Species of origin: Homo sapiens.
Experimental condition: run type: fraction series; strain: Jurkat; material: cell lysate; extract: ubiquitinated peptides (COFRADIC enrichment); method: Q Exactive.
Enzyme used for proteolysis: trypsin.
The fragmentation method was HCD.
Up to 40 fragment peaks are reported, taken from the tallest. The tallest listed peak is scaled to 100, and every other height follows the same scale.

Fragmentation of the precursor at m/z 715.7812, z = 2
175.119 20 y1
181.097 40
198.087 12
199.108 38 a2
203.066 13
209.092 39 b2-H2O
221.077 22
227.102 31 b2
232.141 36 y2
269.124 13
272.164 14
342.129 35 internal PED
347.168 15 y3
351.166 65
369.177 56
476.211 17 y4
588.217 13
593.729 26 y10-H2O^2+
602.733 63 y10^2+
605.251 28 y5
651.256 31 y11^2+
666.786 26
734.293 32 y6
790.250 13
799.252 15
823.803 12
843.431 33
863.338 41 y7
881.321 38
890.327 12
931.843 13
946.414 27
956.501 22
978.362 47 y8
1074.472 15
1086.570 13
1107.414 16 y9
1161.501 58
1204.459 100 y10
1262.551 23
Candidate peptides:
- EPPEDEEEEDGR (near certain)
Mods: none; Molecular formula: C56H83N15O29; Calculated monoisotopic mass: 1429.5481 Da; Explained intensity: 52%; Source protein: Condensin-2 complex subunit G2 (NCAPG2, Q86XI2); Species: Homo sapiens; Precursor neutral mass: 1429.548 Da